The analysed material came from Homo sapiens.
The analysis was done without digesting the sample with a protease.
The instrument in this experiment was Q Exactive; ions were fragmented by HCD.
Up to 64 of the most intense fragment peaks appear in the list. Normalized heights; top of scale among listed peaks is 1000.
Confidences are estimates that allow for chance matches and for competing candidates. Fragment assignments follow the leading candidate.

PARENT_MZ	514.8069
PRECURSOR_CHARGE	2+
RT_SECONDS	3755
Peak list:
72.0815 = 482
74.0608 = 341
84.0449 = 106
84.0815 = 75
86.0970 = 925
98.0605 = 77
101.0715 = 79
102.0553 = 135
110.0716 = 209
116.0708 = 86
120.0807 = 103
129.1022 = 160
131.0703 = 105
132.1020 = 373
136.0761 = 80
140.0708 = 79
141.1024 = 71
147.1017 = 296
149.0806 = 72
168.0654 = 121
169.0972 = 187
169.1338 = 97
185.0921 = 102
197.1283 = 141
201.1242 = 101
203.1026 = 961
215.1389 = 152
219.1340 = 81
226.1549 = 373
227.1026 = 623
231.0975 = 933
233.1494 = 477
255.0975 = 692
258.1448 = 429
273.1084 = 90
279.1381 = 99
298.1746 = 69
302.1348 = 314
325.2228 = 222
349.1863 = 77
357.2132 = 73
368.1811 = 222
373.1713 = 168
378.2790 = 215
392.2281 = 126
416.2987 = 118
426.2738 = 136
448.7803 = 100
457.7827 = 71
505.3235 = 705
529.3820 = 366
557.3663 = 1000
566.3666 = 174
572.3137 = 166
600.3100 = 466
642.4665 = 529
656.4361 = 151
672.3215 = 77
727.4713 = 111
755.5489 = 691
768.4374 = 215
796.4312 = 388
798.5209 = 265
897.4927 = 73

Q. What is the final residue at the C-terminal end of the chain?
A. Leucine or isoleucine [L/I].

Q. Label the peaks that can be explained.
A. 557.37 -> y5 | 203.10 -> a2 | 231.10 -> b2 | 86.10 -> imm(L/I) | 72.08 -> imm(V) | 233.15 -> y2 | 132.10 -> y1 | 226.15 -> int(PK) | 74.06 -> a1 | 302.13 -> b3 | 325.22 -> int(VPK) | 373.17 -> b4 | 215.14 -> y2-H2O | 656.44 -> y6 | 197.13 -> int(VP) | 426.27 -> int(PKVT) | 102.06 -> imm(E) | 727.47 -> y7 | 84.04 -> imm(E-H2O) | 201.12 -> int(VT) | 169.13 -> int(VP-CO) | 84.08 -> imm(K-NH3)

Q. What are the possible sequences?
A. TEAAVPKVTL (probable, 90%)

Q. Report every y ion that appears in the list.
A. y1, y2, y5, y6 and y7.

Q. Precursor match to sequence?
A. The expected m/z is 514.8030, making the error +7.7 ppm.